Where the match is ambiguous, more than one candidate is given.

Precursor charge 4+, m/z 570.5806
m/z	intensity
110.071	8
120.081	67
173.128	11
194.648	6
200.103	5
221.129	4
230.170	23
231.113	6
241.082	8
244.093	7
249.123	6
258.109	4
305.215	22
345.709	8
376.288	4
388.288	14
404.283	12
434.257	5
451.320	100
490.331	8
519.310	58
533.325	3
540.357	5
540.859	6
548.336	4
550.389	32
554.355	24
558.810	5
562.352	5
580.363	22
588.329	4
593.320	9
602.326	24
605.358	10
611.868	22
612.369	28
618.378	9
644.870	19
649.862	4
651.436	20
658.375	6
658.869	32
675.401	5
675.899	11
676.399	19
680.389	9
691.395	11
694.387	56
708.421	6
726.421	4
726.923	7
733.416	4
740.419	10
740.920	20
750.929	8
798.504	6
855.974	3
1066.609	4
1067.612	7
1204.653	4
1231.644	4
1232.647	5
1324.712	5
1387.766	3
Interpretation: [TMTpro]-ELHRFESIAIAQEK[TMTpro]
Est. probability: 99%
Modified residues: a TMTpro tag on the N-terminus and a TMTpro tag on K14
Molecular formula: C90[13C]14H169N23[15N]4O29
Precursor error: +0.1 ppm
Matched intensity: 45%
Cleavages seen: 9 of 13
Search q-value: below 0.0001
Organism: Homo sapiens
Precursor neutral mass: 2278.293 Da
Residues whose order the peaks leave open: L2-E6
Explained peaks:
ion	m/z
imm(H)	110.071
imm(F)	120.081
int(AQ)	200.103
int(QE)	258.109
intact tag	305.215
y3-H2O++	345.709
b1	434.257
y1	451.320
b6++	558.810
y2-H2O	562.352
y2	580.363
b7-H2O++	593.320
b7++	602.326
b8-H2O++	649.862
b8++	658.869
y3-NH3	691.395
b9++	694.387
y3	708.421
b10++	750.929
b9	1387.766

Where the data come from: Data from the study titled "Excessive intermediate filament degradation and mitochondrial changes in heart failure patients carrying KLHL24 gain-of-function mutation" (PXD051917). The biological source of the sample is Homo sapiens. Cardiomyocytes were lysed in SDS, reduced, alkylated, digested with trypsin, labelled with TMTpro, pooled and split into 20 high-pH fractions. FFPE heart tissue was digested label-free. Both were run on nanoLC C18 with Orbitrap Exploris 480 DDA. Protease used: trypsin. The instrument was Orbitrap Exploris 480, and the fragmentation method was HCD.